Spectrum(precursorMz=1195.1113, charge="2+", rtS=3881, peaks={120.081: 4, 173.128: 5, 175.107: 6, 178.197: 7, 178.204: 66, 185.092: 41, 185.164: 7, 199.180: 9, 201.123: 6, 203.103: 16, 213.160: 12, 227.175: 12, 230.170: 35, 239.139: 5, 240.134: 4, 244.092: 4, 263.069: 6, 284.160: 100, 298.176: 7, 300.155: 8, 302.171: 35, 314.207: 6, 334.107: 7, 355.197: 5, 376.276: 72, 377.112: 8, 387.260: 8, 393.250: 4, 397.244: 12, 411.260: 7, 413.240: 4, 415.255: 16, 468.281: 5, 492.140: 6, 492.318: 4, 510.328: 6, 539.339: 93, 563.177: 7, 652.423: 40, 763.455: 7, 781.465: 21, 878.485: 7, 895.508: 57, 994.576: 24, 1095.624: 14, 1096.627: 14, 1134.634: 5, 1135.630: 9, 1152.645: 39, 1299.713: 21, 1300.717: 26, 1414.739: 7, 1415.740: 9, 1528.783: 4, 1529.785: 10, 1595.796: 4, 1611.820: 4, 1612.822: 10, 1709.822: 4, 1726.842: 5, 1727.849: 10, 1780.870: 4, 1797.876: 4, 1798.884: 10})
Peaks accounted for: 376.28 y1 +K(tmt); 539.34 y2 +Y; 652.42 y3 +I; 781.47 y4 +E; 895.51 y5 +N; 994.58 y6 +V; 1095.62 y7 +T; 1152.65 y8 +G; 1299.71 y9 +F; 1414.74 y10 +D; 1528.78 y11 +N; 203.10 b2 +TT; 302.17 b3 +V; 415.26 b4 +L; 763.46 y4-18; 878.49 y5-17; 1134.63 y8-18; 1135.63 y8-17; 1611.82 y12-64; 1726.84 y13-64; 1797.88 y14-64; 185.09 b2-18; 284.16 b3-18; 397.24 b4-18; 510.33 b5-18; 175.11 a2; 387.26 a4; 173.13 int(TV-28); 185.16 int(VL-28); 199.18 int(LL-28); 201.12 int(TV); 213.16 int(VL); 227.18 int(LL); 244.09 int(NE); 263.07 int(DM(ox)); 300.16 int(LAD); 314.21 int(TVL); 334.11 int(ADM(ox)); 377.11 int(DM(ox)N); 413.24 int(LLAD); 492.14 int(DM(ox)ND); 120.08 F immonium; 230.17 cleaved tag; 1096.63 y7 iso1; 1300.72 y9 iso1; 1415.74 y10 iso1; 1727.85 y13-64 iso1
Top candidate: TTVLLADM(ox)NDFGTVNEIYK(tmt) [near certain]
PTMs: oxidation on M8 and a TMT 6/10/11-plex tag on K19
Calculated monoisotopic mass: 2388.2086 Da
Matched intensity: 84%
Bond coverage: 14 of 18
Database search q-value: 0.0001
Stretches of unproven order: L5-M8

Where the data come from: The specimen is from Mus musculus. Cleaved with trypsin. Mass spectrometer Orbitrap Fusion Lumos, fragmentation HCD.